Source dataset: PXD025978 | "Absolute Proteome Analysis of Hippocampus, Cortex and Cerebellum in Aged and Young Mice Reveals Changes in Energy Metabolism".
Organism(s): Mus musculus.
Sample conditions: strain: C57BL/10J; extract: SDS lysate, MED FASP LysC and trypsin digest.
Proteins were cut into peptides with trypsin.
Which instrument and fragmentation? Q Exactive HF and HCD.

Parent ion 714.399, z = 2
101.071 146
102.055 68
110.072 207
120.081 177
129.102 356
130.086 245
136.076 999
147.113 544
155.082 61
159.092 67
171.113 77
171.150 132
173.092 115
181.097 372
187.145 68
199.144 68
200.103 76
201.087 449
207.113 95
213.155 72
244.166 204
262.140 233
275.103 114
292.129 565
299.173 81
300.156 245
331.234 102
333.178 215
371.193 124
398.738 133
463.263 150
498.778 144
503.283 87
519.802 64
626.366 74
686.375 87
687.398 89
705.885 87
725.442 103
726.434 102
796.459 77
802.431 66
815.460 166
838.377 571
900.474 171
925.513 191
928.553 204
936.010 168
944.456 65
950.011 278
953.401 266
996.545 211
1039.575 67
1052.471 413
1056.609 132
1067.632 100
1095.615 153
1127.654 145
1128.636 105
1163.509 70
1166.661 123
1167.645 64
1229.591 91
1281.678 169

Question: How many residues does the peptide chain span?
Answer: The peptide has 14 residues.

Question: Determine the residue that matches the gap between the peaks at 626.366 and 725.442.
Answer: Between the peaks lies a gap of 99.076, matching valine (V), for which the residue mass is 99.068.

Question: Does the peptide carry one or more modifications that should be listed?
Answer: No reportable modification.

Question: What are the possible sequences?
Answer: RDAALVVAEAVADK (99%)

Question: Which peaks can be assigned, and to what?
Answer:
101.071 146 ?
102.055 68 Imm-E
110.072 207 ?
120.081 177 ?
129.102 356 y1-H2O
130.086 245 y1-NH3
136.076 999 ?
147.113 544 y1
155.082 61 ?
159.092 67 ?
171.113 77 ?
171.150 132 ?
173.092 115 ?
181.097 372 ?
187.145 68 ?
199.144 68 ?
200.103 76 ?
201.087 449 ?
207.113 95 ?
213.155 72 ?
244.166 204 ?
262.140 233 y2
275.103 114 ?
292.129 565 ?
299.173 81 ?
300.156 245 int. VAE
331.234 102 ?
333.178 215 y3
371.193 124 int. DAAL
398.738 133 b8++
463.263 150 b9++
498.778 144 b10++
503.283 87 y5
519.802 64 ?
626.366 74 b6
686.375 87 ?
687.398 89 ?
705.885 87 precursor-NH3++
725.442 103 b7
726.434 102 ?
796.459 77 b8
802.431 66 y8
815.460 166 ?
838.377 571 ?
900.474 171 ?
925.513 191 b9
928.553 204 ?
936.010 168 ?
944.456 65 ?
950.011 278 ?
953.401 266 ?
996.545 211 b10
1039.575 67 ?
1052.471 413 ?
1056.609 132 ?
1067.632 100 ?
1095.615 153 b11
1127.654 145 ?
1128.636 105 ?
1163.509 70 ?
1166.661 123 b12
1167.645 64 ?
1229.591 91 ?
1281.678 169 b13

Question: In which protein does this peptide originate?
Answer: Ran GTPase-activating protein 1 (Rangap1, P46061), residues 307 to 320.

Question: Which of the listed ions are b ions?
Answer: b6, b7, b8, b9, b10, b11, b12 and b13.

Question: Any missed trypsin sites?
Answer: 1, namely after R1.